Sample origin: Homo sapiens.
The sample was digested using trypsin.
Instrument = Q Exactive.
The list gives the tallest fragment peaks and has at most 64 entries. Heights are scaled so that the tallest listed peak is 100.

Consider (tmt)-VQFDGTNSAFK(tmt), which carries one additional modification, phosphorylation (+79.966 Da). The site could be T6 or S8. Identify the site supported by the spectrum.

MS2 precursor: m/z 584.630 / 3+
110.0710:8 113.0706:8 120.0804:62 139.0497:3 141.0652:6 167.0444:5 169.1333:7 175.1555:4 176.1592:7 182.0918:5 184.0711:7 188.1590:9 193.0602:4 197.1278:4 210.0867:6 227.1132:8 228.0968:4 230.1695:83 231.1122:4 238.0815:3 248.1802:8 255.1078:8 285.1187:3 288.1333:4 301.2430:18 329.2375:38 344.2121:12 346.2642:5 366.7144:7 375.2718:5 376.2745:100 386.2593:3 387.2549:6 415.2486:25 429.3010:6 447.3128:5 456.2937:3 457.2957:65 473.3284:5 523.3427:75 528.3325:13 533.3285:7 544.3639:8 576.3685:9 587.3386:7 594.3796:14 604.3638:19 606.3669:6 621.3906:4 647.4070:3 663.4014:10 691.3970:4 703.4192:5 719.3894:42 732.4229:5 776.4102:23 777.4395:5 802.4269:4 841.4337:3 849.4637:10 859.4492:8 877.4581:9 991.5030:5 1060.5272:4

b6 at 877.4581 and b7 at 991.5030: consistent with S8, not with T6. Site: S8. Peptide: (tmt)-VQFDGTNS(ph)AFK(tmt).

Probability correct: 99%
Interpreted peaks:
imm(F)	120.0804
intact tag	230.1695
a1	301.2430
b1	329.2375
y1	376.2745
a2	429.3010
b2	457.2957
y2	523.3427
a3	576.3685
b3-NH3	587.3386
y3	594.3796
b3	604.3638
y4-H3PO4	663.4014
a4	691.3970
b4	719.3894
b5	776.4102
y5-H3PO4	777.4395
a6	849.4637
b6-H2O	859.4492
b6	877.4581
b7	991.5030
b8-H3PO4	1060.5272